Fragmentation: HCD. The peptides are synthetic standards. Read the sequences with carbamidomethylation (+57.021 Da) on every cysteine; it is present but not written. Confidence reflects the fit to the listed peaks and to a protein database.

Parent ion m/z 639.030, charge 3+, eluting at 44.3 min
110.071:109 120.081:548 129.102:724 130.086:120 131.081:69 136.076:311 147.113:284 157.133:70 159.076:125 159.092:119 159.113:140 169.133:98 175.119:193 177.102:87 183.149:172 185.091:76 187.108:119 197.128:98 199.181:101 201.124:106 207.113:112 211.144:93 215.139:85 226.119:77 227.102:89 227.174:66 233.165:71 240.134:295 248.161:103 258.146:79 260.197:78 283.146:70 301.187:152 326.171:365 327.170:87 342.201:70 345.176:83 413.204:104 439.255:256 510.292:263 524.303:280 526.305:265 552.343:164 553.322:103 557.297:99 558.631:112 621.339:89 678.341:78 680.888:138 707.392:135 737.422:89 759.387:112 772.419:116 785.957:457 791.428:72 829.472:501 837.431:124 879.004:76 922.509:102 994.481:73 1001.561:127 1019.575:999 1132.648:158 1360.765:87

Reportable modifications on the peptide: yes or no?
Modifications to report: none.

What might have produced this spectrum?
ASVSPLDLLPSKSTASLTK
Certainty: almost certain
Other possibilities: n/a

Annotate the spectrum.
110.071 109 unknown
120.081 548 unknown
129.102 724 y1-H2O
130.086 120 y1-NH3
131.081 69 a2
136.076 311 unknown
147.113 284 y1
157.133 70 unknown
159.076 125 b2
159.092 119 unknown
159.113 140 internal SV-CO
169.133 98 unknown
175.119 193 unknown
177.102 87 unknown
183.149 172 internal PL-CO
185.091 76 internal SP
187.108 119 internal SV
197.128 98 internal LT-H2O
199.181 101 internal LL-CO
201.124 106 internal SL
207.113 112 unknown
211.144 93 internal PL
215.139 85 internal LT
226.119 77 unknown
227.102 89 unknown
227.174 66 internal LL
233.165 71 unknown
240.134 295 b3-H2O
248.161 103 y2
258.146 79 b3
260.197 78 unknown
283.146 70 unknown
301.187 152 unknown
326.171 365 internal PLD
327.170 87 b4-H2O
342.201 70 internal LDL
345.176 83 b4
413.204 104 internal SPLD
439.255 256 internal PLDL
510.292 263 y10²⁺
524.303 280 unknown
526.305 265 unknown
552.343 164 internal PLDLL
553.322 103 unknown
557.297 99 unknown
558.631 112 unknown
621.339 89 unknown
678.341 78 unknown
680.888 138 y13²⁺
707.392 135 y7
737.422 89 y14²⁺
759.387 112 unknown
772.419 116 unknown
785.957 457 y15²⁺
791.428 72 unknown
829.472 501 y16²⁺
837.431 124 unknown
879.004 76 y17²⁺
922.509 102 y9
994.481 73 unknown
1001.561 127 y10-H2O
1019.575 999 y10
1132.648 158 y11
1360.765 87 y13

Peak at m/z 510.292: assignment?
At m/z 510.292 the ion is y10²⁺, which denotes the last 10 residues (PSKSTASLTK), charge 2+.